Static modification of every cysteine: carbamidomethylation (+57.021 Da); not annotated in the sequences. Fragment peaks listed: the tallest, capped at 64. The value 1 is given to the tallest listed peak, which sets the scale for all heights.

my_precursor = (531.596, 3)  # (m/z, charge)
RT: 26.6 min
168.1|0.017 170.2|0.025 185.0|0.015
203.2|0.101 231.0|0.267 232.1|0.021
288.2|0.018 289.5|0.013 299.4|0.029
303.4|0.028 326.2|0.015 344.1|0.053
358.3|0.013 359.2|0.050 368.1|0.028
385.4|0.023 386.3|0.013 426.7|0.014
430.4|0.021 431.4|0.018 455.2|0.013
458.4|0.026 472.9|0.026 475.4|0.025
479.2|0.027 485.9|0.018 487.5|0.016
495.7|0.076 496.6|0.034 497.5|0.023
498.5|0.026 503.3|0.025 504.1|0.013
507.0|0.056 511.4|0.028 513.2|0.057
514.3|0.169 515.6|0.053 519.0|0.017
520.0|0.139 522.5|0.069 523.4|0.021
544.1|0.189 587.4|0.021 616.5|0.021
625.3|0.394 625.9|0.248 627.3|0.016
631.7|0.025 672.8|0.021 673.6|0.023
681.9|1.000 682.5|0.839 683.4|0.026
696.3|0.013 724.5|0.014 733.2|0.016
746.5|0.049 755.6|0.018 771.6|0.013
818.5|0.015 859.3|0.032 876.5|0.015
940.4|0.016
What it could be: {"TELYGNCGTVLTHK": "99%"}
PTMs: only the fixed ones; Elemental formula: C68H109N19O23S; Bond coverage: 5 of 13; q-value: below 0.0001; Precursor neutral mass: 1591.766 Da
What each peak is: 203.2 -> a2 | 231.0 -> b2 | 344.1 -> b3 | 368.1 -> y3-NH3 | 458.4 -> y8²⁺ | 507.0 -> b4 | 544.1 -> y10²⁺ | 625.3 -> y11²⁺ | 681.9 -> y12²⁺ | 746.5 -> y13²⁺

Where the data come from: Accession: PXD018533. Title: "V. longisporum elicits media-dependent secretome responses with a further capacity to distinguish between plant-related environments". The sample derives from Verticillium longisporum. The sample: strain: Vl43; material: culture supernatant (exoproteome); medium: simulated xylem medium; time: 4 days in test medium after 4 days pre-culture. Cleaved with trypsin. Note that the data were acquired on LTQ Orbitrap Velos with CID fragmentation. Fragment tolerance: 0.5 m/z.